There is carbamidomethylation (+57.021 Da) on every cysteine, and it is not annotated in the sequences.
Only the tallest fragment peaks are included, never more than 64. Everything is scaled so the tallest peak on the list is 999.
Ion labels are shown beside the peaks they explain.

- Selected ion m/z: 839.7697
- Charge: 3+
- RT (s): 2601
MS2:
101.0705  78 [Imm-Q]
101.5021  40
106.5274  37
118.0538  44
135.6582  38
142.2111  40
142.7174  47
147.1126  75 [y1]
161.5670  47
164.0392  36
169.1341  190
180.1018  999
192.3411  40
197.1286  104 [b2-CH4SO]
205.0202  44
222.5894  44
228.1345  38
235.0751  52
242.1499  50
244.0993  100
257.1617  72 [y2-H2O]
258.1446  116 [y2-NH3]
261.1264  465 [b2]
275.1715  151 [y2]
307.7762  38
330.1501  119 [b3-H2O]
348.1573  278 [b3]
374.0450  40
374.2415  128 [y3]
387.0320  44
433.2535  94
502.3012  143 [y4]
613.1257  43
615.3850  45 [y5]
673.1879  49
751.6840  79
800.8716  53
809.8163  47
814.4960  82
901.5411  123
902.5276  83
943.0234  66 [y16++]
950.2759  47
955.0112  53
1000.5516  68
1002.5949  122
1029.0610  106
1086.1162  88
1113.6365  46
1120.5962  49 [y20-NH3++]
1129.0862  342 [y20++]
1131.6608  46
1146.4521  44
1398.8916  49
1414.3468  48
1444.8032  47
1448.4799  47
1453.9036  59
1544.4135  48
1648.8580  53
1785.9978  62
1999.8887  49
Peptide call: LM[Oxidation]SLGDIRLEQDQTSAQLQVQK
Confidence: 90%
Alternative assignments: -
Modified residues: oxidation on M2
Elemental formula: C105H181N31O38S
Theoretical neutral mass: 2516.2905 Da
Error: -1.3 ppm
Explained intensity: 37%
Cleavages seen: 8 of 21
Source protein: Dystonin (DST, Q03001)
Protein positions: 5851-5872
Residues the ladder does not order: L1-M2, L4-D6, I7-Q17

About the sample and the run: The sample was taken from Homo sapiens. Digestion was done with trypsin. Fragmentation was done with HCD.